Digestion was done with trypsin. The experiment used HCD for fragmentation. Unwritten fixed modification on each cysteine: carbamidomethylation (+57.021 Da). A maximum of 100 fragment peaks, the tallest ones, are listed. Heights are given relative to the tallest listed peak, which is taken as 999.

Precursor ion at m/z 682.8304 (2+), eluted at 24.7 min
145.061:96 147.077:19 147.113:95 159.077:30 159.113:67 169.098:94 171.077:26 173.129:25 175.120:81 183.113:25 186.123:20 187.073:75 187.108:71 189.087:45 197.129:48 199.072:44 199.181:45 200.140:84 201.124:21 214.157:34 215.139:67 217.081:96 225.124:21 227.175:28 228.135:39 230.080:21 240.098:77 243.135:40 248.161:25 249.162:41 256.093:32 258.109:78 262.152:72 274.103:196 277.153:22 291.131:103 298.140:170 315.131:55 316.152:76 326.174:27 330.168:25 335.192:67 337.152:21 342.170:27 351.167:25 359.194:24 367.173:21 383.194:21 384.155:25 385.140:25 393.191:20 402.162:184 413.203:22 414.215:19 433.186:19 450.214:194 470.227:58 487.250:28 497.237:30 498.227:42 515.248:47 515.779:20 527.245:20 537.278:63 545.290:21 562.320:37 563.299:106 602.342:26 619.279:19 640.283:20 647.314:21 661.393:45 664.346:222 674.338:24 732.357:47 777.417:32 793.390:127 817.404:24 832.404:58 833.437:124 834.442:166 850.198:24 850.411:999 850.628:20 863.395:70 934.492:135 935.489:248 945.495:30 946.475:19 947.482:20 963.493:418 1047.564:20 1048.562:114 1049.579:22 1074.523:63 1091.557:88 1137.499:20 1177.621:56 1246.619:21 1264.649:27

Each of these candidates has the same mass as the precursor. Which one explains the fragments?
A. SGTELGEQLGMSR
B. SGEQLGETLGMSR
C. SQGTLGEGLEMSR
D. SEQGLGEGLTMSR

B; SGEQLGETLGMSR. Counting the matched b and y ions gives 6 for A, 14 for B, 4 for C and 10 for D.

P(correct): 99%
Identified fragments:
m/z 145.061: b2
m/z 159.077: GE-28 internal
m/z 175.120: y1
m/z 187.073: GE internal
m/z 197.129: TL-18 internal
m/z 215.139: TL internal
m/z 240.098: EQ-18 internal
m/z 256.093: b3-18
m/z 258.109: EQ internal
m/z 262.152: y2
m/z 274.103: b3
m/z 315.131: GEQ internal
m/z 384.155: b4-18
m/z 385.140: b4-17
m/z 393.191: y3
m/z 402.162: b4
m/z 433.186: y4-17
m/z 450.214: y4
m/z 487.250: a5
m/z 497.237: b5-18
m/z 515.248: b5
m/z 537.278: y10-18^2+
m/z 545.290: y5-18
m/z 563.299: y5
m/z 647.314: y6-17
m/z 664.346: y6
m/z 793.390: y7
m/z 832.404: y8-18
m/z 850.411: y8
m/z 946.475: y9-17
m/z 947.482: y9-17 13C
m/z 963.493: y9
m/z 1074.523: y10-17
m/z 1091.557: y10